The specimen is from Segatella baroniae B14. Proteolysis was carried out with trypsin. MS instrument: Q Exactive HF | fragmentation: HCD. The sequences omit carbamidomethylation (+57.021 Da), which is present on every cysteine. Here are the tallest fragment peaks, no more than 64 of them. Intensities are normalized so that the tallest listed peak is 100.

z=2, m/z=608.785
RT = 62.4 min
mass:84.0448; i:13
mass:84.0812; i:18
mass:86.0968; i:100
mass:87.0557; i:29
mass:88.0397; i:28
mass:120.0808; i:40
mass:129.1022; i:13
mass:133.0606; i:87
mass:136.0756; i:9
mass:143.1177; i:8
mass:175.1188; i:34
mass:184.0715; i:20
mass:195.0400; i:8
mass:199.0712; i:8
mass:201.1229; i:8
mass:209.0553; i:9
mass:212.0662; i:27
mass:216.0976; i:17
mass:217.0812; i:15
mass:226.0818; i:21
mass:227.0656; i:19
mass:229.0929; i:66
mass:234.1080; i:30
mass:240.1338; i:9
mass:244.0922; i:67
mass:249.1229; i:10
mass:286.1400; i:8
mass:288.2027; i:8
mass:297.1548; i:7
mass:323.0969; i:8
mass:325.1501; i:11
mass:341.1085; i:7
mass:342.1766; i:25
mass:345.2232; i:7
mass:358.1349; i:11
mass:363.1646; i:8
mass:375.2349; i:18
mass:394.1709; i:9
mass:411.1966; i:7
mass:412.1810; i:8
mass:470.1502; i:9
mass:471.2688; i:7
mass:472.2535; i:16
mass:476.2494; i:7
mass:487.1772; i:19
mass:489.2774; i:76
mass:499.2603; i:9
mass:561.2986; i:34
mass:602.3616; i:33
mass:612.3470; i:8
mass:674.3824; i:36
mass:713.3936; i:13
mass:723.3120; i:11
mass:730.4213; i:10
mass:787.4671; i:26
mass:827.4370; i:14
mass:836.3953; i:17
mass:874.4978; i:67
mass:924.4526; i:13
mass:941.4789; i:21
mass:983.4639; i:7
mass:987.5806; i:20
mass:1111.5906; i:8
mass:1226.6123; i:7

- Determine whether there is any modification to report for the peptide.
  Modifications to report: none.

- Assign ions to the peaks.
  imm. E-H2O at 84.04, imm. K-NH3 at 84.08, imm. L/I at 86.10, imm. N at 87.06, imm. F at 120.08, y(1) at 133.06, y(2)-H2O at 216.10, y(2)-NH3 at 217.08, y(2) at 234.11, y(3)-H2O at 363.16, b(4) at 476.25, b(6) at 723.31, b(7) at 836.40, b(8) at 983.46

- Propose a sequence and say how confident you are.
  KAEFSCLFTN, almost certain
Probably co-isolated: NNLSLISEVAR (2+), giving y(1) at 175.12, b(2) at 229.09, b(3) at 342.18, y(3) at 345.22, y(5) at 561.30, y(6) at 674.38, y(7) at 787.47, y(8) at 874.50, y(9) at 987.58